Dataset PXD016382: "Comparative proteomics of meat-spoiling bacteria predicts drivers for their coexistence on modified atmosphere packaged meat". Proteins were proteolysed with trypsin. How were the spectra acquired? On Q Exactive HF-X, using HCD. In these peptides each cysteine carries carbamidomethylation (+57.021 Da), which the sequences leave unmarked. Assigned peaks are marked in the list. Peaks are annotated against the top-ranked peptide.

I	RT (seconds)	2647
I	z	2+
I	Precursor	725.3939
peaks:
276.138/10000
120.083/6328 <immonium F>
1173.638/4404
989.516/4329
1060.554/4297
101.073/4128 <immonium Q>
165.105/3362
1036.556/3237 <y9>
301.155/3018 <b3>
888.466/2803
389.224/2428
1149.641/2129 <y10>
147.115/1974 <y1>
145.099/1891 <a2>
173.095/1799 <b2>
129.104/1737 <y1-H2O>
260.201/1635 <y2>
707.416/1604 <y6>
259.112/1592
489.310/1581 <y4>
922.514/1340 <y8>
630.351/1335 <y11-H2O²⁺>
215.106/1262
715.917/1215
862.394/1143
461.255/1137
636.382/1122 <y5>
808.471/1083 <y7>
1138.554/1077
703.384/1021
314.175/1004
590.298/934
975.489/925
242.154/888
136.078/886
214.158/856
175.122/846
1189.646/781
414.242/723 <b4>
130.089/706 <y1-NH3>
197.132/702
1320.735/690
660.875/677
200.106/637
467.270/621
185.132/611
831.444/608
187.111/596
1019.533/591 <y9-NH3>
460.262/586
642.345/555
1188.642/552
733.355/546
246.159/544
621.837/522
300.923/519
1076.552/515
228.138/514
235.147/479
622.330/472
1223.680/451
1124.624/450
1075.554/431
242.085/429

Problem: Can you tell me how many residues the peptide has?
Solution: Peptide length = 13 residues.

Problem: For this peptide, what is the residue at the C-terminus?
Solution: Lysine, K.

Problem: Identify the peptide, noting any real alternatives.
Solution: TAQLNNTAFTQLK
ID confidence: 90%
Likely interfering peptide: DVVYIEAEESAAR, 2+, precursor 726.37. Ions: y1 175.122, b2 215.106, y2 246.159, b3 314.175, y7 733.355, y9 975.489, y10 1138.554